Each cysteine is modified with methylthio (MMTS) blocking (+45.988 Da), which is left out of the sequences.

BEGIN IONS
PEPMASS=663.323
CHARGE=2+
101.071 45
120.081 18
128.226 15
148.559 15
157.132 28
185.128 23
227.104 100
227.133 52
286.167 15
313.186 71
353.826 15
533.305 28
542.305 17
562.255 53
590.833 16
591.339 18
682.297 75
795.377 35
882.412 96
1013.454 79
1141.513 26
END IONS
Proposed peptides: {"LAQMSICSSLAR": "very strong"}
Chemical formula: C53H96N16O17S3
Explained intensity: 67%
Bonds covered: 6 of 11
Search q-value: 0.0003
Protein match: 3'(2'),5'-bisphosphate nucleotidase 1 (BPNT1, O95861)
Protein positions: 53-64
Order taken from the database: L1-A2, S8-R12
Fragment assignments: 533.31 (y5) | 682.30 (y6) | 795.38 (y7) | 882.41 (y8) | 1013.45 (y9) | 1141.51 (y10) | 185.13 (b2) | 313.19 (b3) | 562.26 (y10-H2O 2+) | 157.13 (a2) | 101.07 (immonium Q)

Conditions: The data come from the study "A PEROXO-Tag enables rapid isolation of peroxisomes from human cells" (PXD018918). Origin (species): Homo sapiens. Sample details: strain: HEK293T; material: whole-cell lysate; extract: none (whole-cell digest); pool: Control-PEROXO and HA-PEROXO cells combined, high pH fractionated. Protease: trypsin. Acquisition instrument: Q Exactive HF-X.